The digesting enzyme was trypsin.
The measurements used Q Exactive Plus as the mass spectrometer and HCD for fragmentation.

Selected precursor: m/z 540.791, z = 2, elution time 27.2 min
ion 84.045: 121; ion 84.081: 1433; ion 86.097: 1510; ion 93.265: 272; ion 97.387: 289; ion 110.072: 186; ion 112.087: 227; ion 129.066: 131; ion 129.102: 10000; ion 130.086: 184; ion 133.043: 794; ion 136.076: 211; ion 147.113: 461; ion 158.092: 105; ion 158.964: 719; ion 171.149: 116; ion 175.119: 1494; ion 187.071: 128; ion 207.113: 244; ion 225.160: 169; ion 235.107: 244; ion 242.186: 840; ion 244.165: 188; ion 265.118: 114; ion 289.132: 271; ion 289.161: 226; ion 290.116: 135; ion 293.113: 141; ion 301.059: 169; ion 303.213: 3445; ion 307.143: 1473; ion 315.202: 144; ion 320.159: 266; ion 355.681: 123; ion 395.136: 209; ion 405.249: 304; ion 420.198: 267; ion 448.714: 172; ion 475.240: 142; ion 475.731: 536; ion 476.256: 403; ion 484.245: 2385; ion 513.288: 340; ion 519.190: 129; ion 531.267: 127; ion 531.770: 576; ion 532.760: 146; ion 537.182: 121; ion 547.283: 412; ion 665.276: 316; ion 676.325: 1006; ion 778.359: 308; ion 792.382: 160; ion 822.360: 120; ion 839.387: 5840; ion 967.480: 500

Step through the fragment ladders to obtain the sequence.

Precursor record: m/z 540.791 | charge 2+ | neutral mass 1079.567 Da.

Start at 19.018 (water plus a proton) and follow the y series from the C-terminus:
y1 175.119: +156.101 = R
y2 303.213: +128.094 = K
y4 547.283: +244.070 = a gap, perhaps D + E, or M(+15.99) + P
y5 676.325: +129.042 = E
y6 839.387: +163.062 = Y
y7 967.480: +128.093 = K
Step from the last y ion to MH+: 113.09 = L/I

b ladder, starting at 1.007 for a proton, read from the N-terminus:
b2 242.186: +241.179 = a gap, perhaps K + L/I
b3 405.249: +163.063 = Y
b(n) 778.359: +373.110 = residues not identified by this step
What remains between the final b ion and the whole peptide (MH+, less water)? 284.21 = a gap, perhaps K + R

Putting the steps together: LKYE{244.070}KR. This is not a full sequence. I and L are not distinguished.

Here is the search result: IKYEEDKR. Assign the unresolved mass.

244.070 Da is ED, whose residues add up to 244.070.
Total: 1079.561 Da calculated, 1079.567 Da from the precursor.

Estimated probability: 90%
Fragment annotation: 84.045 imm. E-H2O; 84.081 imm. K-NH3; 86.097 imm. L/I; 112.087 imm. R-NH3; 136.076 imm. Y; 158.092 y1-NH3; 175.119 y1; 225.160 b2-NH3; 242.186 b2; 265.118 YE-CO internal; 293.113 YE internal; 303.213 y2; 405.249 b3; 420.198 y6 2+; 475.240 y7-H2O 2+; 475.731 y7-NH3 2+; 484.245 y7 2+; 537.182 YEED internal; 547.283 y4; 676.325 y5; 778.359 b6; 822.360 y6-NH3; 839.387 y6; 967.480 y7